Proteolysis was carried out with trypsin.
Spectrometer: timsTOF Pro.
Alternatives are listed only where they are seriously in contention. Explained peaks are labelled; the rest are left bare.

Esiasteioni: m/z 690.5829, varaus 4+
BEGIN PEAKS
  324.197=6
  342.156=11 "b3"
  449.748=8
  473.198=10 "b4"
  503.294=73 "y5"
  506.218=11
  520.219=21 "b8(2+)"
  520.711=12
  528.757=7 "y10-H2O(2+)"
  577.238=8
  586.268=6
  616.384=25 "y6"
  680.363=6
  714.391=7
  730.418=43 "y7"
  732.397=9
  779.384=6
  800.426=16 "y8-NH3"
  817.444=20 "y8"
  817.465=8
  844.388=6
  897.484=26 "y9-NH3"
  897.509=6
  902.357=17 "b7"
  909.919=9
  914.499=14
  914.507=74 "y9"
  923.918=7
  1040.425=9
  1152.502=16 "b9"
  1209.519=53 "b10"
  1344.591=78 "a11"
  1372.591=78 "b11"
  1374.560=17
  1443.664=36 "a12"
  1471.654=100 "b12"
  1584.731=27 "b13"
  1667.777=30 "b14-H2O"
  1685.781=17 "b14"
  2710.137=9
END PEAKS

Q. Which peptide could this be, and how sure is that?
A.
#1 HGFMWNEHLGYVLTC[+57.0215]PSNLGTGLR (prob. 99%)

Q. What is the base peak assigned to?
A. The m/z 1471.654 peak is b12, meaning the first 12 residues (HGFMWNEHLGYV), charge 1+.

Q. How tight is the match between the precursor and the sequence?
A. m/z (calc) = 690.5850; error = -3.0 ppm.

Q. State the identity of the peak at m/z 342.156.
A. m/z 342.156 corresponds to b3, i.e. the first 3 residues (HGF), charge 1+.

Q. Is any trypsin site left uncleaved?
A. None were missed.